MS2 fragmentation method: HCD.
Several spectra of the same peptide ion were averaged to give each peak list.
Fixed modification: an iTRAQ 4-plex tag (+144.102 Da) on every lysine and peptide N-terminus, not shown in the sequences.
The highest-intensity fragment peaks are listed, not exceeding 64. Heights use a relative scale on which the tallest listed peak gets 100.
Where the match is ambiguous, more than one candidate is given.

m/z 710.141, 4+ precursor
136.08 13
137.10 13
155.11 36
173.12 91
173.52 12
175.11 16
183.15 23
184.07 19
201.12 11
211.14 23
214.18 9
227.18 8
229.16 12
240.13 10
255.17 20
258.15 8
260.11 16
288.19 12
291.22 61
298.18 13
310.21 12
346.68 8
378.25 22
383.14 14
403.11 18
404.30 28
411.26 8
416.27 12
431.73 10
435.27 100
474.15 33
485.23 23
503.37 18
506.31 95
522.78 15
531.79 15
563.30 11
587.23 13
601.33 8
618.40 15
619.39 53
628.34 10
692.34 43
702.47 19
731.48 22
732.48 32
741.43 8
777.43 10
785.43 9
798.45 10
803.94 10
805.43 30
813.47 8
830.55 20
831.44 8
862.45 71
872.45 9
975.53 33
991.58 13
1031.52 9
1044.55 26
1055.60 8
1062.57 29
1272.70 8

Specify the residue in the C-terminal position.
Lysine [K].

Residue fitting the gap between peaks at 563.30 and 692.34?
The interval measures 129.04 and matches glutamate (E), residue mass 129.04.

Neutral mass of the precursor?
Neutral mass: 2836.535 Da; formula: (m/z − 1.00728) × 4.

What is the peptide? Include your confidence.
GTLM[Oxidation]ELGISPIVTSGMVMQLLAGSK (99%)

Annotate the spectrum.
291.22: y1 | 378.25: y2 | 435.27: y3 | 506.31: y4 | 619.39: y5 | 732.48: y6 | 991.58: y8 | 416.27: b3 | 563.30: b4 | 692.34: b5 | 805.43: b6 | 862.45: b7 | 975.53: b8 | 1062.57: b9 | 1272.70: b11 | 628.34: b5-CH4SO | 741.43: b6-CH4SO | 798.45: b7-CH4SO | 1044.55: b9-H2O | 777.43: a6 | 183.15: internal PI-CO | 201.12: internal IS | 211.14: internal PI | 227.18: internal LL | 240.13: internal GIS-H2O | 258.15: internal GIS | 260.11: internal MQ | 298.18: internal ISP | 310.21: internal PIV | 411.26: internal ISPI

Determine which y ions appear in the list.
y1, y2, y3, y4, y5, y6 and y8.

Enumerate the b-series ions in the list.
b3, b4, b5, b6, b7, b8, b9 and b11.